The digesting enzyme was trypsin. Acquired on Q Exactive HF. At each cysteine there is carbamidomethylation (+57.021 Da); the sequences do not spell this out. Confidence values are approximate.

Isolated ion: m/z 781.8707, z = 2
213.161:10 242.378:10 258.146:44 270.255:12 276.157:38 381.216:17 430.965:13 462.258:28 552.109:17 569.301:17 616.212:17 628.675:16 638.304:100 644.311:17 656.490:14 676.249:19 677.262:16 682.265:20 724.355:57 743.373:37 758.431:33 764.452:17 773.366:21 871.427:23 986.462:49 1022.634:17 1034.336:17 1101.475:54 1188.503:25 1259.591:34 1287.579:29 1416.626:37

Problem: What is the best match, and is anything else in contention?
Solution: DGSRVEVQDDSVEK
Reliability: 99%
Close rivals: nothing close

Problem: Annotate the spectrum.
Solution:
258.146 → y2-H2O
276.157 → y2
462.258 → y4
644.311 → b6
724.355 → y13(2+)
743.373 → b7
773.366 → precursor-NH3(2+)
871.427 → b8
986.462 → b9
1101.475 → b10
1188.503 → b11
1259.591 → a12
1287.579 → b12
1416.626 → b13

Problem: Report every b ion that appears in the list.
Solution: b6, b7, b8, b9, b10, b11, b12 and b13.

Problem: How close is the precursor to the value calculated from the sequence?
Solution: That is an error of +3.1 ppm, since the calculated m/z is 781.8683.

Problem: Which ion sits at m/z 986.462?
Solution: The annotation at m/z 986.462 is b9, which stands for the first 9 residues (DGSRVEVQD), charge 1+.